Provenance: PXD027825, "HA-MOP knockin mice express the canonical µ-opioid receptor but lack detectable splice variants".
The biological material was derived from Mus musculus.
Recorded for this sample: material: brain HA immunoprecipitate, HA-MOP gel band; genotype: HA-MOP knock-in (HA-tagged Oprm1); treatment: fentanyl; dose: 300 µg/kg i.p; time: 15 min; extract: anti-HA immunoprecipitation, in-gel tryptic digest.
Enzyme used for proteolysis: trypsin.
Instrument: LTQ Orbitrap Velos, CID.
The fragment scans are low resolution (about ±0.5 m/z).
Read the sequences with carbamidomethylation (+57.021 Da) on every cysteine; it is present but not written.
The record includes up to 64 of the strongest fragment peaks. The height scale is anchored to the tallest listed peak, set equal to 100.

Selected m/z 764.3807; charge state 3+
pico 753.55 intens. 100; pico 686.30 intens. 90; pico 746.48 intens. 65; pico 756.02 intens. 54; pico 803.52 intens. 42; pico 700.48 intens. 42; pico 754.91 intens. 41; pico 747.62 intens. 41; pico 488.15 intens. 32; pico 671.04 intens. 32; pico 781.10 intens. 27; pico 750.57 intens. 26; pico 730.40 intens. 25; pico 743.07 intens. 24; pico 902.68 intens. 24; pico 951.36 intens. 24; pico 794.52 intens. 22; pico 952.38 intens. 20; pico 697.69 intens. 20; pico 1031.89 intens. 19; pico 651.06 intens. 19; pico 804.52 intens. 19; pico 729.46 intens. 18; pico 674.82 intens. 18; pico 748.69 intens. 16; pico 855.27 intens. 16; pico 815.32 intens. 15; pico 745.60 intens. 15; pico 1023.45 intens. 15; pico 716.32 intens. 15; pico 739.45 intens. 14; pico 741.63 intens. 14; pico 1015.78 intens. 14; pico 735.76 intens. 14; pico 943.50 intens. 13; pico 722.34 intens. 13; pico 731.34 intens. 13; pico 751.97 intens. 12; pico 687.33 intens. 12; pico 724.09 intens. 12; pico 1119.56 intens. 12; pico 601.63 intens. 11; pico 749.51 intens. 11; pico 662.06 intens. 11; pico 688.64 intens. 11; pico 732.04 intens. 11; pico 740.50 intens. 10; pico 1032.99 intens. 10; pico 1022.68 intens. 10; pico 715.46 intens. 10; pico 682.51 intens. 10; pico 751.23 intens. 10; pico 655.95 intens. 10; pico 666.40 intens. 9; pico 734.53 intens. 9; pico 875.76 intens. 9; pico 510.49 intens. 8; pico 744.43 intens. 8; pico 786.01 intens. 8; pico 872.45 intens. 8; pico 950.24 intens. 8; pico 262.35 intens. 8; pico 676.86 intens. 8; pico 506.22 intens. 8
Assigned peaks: 488.15 [y4] | 671.04 [y12^2] | 674.82 [b13^2] | 686.30 [y6] | 687.33 [y6 iso1] | 739.45 [b14^2] | 751.23 [b7] | 794.52 [b15-18^2] | 803.52 [b15^2] | 902.68 [b17^2] | 943.50 [y8] | 951.36 [b9] | 1015.78 [b19^2] | 1031.89 [y19^2] | 1119.56 [b11]
Matches:
1. TKPQQPAGE[Methyl]PATQEQPTPESR, 0.80